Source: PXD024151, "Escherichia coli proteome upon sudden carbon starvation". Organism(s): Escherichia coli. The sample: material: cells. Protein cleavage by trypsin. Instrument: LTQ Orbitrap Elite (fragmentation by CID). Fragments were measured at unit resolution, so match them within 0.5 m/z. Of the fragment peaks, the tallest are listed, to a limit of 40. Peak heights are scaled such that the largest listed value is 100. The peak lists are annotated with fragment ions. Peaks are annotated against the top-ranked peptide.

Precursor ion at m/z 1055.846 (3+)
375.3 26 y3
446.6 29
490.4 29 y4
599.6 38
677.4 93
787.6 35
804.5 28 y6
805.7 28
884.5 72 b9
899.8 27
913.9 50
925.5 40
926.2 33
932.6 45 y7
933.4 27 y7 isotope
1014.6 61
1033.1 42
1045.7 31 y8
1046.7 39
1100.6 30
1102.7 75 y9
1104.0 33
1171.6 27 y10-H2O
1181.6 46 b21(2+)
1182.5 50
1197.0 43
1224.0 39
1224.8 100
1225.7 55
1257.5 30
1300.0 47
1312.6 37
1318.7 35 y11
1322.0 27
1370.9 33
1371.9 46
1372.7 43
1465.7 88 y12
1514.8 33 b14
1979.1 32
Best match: SGALQEQVANKMQEWFESGLQQWDISR (prob. 0.90)
Mods: none
Theoretical neutral mass: 3164.4985 Da
Backbone bonds with an ion: 10 of 26
Source protein: Methionine--tRNA ligase (metG, Q8X7E7)
Location: 208-234
Organism: Escherichia coli
Precursor neutral mass: 3164.516 Da
Order not shown by the fragments: S1-A9, N10-E14, E17-S18, Q22-W23, I25-R27